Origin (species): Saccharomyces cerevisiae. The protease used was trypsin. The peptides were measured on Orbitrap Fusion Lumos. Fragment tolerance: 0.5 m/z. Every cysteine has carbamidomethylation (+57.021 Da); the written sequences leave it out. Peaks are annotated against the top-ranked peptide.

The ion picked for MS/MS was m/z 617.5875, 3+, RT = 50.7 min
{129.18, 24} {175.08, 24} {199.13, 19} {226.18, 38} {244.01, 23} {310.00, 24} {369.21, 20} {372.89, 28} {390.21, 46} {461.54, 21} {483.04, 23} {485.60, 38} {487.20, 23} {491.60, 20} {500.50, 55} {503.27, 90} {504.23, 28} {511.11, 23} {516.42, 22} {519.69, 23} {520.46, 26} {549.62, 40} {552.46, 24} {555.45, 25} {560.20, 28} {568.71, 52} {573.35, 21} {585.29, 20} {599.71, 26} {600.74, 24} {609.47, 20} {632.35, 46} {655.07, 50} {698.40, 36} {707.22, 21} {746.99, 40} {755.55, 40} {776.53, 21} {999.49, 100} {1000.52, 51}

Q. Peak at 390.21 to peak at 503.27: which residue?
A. The gap comes to 113.06. The residue that fits is leucine or isoleucine (L/I), residue mass 113.08.

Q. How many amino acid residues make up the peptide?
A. 17 residues in total.

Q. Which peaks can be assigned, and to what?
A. 175.08 [y1], 390.21 [y3], 503.27 [y4], 632.35 [y5], 776.53 [y7], 549.62 [y10²⁺], 244.01 [b2], 999.49 [y10-H3PO4], 655.07 [y13-H3PO4²⁺], 698.40 [y14-H3PO4²⁺], 755.55 [y15-H3PO4²⁺], 226.18 [b2-H2O], 500.50 [y9²⁺ or y10-H3PO4²⁺], 585.29 [p-H3PO4³⁺], 504.23 [y4 M+1], 1000.52 [y10-H3PO4 M+1]

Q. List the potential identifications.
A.
* ENNSGDHPGS(ph)GSELNTR (confidence 85%)
* ENNSGDHPGSGS(ph)ELNTR (confidence 10%)
Localization is not certain.

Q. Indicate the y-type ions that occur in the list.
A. y1, y3, y4, y5, y7 and y10.